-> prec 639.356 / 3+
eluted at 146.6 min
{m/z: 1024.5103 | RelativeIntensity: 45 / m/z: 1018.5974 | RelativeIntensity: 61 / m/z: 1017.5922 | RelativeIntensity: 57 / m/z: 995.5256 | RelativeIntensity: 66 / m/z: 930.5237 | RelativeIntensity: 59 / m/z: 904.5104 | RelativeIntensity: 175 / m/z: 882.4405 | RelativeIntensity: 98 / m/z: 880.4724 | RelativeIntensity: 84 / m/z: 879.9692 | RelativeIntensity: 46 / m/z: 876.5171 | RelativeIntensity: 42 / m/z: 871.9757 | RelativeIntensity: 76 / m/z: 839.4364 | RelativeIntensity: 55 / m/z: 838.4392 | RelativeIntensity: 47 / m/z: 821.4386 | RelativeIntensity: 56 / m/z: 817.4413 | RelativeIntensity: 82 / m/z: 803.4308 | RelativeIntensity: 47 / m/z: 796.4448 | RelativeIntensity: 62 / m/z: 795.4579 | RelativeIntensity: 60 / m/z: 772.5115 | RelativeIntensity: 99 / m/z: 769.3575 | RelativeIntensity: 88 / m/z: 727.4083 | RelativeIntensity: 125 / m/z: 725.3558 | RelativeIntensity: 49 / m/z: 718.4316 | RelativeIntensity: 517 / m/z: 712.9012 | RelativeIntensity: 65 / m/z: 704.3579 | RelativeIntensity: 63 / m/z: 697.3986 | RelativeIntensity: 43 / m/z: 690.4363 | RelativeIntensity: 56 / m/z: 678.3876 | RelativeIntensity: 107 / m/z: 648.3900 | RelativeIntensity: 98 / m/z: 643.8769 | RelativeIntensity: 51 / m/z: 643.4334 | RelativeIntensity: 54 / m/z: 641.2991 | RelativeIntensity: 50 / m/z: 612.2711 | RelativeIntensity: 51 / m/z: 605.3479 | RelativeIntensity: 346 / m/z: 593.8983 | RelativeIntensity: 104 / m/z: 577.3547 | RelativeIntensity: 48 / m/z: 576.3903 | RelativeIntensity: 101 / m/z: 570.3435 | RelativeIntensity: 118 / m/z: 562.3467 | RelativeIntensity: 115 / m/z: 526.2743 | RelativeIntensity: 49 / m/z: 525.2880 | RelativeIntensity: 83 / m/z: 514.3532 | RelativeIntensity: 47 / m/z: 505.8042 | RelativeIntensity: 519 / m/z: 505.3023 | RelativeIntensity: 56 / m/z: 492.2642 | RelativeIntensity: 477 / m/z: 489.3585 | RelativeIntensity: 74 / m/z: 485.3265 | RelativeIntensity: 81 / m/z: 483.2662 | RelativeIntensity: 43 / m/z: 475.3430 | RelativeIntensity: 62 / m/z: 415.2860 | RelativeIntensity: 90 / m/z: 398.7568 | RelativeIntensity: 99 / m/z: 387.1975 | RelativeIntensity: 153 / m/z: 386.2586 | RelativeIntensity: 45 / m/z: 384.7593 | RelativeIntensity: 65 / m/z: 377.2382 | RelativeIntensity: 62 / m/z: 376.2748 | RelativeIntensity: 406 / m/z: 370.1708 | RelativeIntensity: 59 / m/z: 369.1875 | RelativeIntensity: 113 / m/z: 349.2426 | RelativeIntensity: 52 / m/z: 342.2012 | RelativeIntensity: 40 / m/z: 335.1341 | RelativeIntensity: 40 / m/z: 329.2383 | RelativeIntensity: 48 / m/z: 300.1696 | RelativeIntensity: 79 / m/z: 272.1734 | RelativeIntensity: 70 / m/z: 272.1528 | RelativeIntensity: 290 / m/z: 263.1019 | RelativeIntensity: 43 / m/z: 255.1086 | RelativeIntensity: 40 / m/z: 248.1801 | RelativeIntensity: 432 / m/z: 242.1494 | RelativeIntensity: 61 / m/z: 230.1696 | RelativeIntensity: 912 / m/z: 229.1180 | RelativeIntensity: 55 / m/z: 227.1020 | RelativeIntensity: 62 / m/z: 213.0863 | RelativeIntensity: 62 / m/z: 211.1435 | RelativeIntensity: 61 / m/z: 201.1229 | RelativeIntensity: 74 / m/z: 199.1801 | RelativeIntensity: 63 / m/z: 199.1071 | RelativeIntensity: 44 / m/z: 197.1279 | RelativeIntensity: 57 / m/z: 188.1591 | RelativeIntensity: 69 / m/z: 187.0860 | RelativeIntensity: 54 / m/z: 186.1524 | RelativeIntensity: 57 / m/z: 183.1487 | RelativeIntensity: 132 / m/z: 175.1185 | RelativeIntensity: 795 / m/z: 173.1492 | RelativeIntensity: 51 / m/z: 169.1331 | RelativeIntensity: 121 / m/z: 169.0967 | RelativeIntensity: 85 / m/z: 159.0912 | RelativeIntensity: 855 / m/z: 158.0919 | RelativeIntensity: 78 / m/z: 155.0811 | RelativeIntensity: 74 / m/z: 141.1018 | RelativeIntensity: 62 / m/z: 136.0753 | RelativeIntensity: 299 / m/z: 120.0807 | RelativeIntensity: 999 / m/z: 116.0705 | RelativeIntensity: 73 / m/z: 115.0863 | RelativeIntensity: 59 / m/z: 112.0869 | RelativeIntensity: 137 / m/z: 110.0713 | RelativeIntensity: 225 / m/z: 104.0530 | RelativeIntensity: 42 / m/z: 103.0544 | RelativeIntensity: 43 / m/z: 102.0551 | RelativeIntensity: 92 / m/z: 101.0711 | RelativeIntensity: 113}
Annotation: {"101.0711": "Imm-Q", "112.0869": "Imm-R-NH3", "120.0807": "Imm-F", "158.0919": "y1-NH3", "159.0912": "Imm-W", "175.1185": "y1", "201.1229": "internal DL-CO", "213.0863": "internal PD", "229.1180": "internal DL", "230.1696": "whole tag", "242.1494": "internal IQ", "272.1528": "y4²⁺", "272.1734": "internal LW-CO", "300.1696": "internal LW", "342.2012": "internal DLL", "349.2426": "a1", "369.1875": "y3-H2O", "370.1708": "y3-NH3", "377.2382": "b1", "387.1975": "y3", "492.2642": "b2", "525.2880": "y4-H2O", "526.2743": "y4-NH3", "577.3547": "a3", "605.3479": "b3", "641.2991": "y5-NH3", "690.4363": "a4", "712.9012": "y11²⁺", "718.4316": "b4", "769.3575": "y6-NH3", "876.5171": "a5", "882.4405": "y7-NH3", "904.5104": "b5", "995.5256": "y8-NH3", "1017.5922": "b6", "1018.5974": "b6+i"}
Interpretation: (tmt)-FDLLWLIQDRPDR
Certainty: 0.99
Modifications: a TMT 6/10/11-plex tag on the N-terminus; Molecular formula: C86[13C]4H139N22[15N]O23; Explained intensity: 55%; Bonds covered: 9 of 12; Organism: Mus musculus

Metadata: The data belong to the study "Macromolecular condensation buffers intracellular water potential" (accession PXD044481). Derived from Mus musculus. Protease used: trypsin. MS2 spectra: HCD, acquired on Q Exactive.